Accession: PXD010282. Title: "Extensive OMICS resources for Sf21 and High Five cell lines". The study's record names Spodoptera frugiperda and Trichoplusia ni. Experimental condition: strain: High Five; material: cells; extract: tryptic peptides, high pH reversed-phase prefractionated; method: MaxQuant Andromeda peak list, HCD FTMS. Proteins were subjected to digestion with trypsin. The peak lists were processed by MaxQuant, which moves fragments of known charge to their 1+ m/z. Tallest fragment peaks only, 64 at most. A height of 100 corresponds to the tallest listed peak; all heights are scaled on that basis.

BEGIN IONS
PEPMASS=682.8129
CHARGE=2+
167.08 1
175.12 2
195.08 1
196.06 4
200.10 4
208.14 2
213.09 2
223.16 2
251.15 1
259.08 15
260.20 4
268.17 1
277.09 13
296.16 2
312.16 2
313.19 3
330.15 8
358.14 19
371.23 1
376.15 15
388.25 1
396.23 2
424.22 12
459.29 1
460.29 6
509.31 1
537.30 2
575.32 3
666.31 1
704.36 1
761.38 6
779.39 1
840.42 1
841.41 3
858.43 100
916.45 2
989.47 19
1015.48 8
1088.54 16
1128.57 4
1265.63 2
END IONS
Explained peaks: y1 +R at 175.12 | y4 +ATL at 460.29 | y5 +D at 575.32 | y6 +E at 704.36 | y7 +G at 761.38 | y8 +P at 858.43 | y9 +M at 989.47 | y10 +V at 1088.54 | b2 +EM(ox) at 277.09 | b3 +V at 376.15 | y8-H2O at 840.42 | y8-NH3 at 841.41 | b2-CH4SO at 213.09 | b2-H2O at 259.08 | b3-CH4SO at 312.16 | b3-H2O at 358.14
Peptide: EM(ox)VMPGEDATLR - 99%
Chemical formula: C55H93N15O21S2; Calculated mass: 1363.6112 Da; Error: +0.0 ppm; Cleavages seen: 8 of 11; Measured neutral mass: 1363.611 Da